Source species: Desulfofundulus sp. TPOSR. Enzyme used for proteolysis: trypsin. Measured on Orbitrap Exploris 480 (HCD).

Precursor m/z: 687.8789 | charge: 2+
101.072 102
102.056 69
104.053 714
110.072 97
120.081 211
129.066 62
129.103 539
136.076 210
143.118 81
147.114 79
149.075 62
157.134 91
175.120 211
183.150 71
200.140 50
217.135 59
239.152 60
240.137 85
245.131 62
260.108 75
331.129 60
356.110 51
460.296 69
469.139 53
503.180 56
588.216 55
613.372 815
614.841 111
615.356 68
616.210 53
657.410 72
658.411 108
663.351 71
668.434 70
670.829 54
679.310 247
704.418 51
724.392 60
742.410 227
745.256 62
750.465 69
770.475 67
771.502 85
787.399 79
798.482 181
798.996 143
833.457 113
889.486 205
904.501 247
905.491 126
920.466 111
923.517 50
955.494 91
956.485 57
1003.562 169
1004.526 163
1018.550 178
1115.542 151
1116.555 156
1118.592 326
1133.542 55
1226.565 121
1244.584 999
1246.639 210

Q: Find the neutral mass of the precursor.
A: 1373.743 Da, found by subtracting 1.00728 from the m/z and multiplying the difference by 2.

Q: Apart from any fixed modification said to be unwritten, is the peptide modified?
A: The answer is no.

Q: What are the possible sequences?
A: KQDVAELMALTR
Confidence in the match: almost certain

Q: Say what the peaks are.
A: 175.120 [y1], 460.296 [y4], 704.418 [y6], 833.457 [y7], 904.501 [y8], 1003.562 [y9], 1118.592 [y10], 1246.639 [y11], 239.152 [b2-H2O], 240.137 [b2-NH3], 101.072 [Imm-Q], 102.056 [Imm-E], 104.053 [Imm-M]

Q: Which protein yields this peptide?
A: histidine kinase (GFC01_04280, A0A6N7IPG3, Desulfofundulus thermobenzoicus), residues 100 to 111; it is shared, with other genes numbering 1.